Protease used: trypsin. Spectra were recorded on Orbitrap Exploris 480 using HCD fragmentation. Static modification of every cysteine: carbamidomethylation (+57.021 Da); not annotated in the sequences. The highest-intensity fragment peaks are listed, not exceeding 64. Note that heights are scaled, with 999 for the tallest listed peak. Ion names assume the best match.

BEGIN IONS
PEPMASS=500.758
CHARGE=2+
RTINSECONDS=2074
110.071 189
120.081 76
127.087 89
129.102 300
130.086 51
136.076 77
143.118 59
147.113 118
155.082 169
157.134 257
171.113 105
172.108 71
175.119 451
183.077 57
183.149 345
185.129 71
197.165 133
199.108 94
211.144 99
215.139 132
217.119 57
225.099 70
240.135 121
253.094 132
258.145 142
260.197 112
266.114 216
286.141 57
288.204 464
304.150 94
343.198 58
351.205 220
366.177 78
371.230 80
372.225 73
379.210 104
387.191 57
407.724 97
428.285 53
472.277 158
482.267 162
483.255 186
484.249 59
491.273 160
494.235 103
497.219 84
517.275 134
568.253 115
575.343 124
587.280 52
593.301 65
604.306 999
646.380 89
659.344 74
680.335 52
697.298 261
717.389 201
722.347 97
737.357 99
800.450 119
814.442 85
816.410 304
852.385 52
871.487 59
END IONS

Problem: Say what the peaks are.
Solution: y1+ (175.119) | y2+ (288.204) | y4+ (517.275) | y5+ (604.306) | y6+ (717.389) | y7+ (814.442) | y7++ (407.724) | y5-NH3+ (587.280) | b3-H2O+ (266.114)

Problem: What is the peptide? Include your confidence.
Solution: EGPISNDIR [firm, 99%]

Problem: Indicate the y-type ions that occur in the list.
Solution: y1, y2, y4, y5, y6 and y7.

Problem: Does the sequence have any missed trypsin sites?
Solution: The peptide contains none.

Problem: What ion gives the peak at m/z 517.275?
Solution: Ion: y4+. m/z: 517.275. Corresponds to the last 4 residues (NDIR), charge 1+.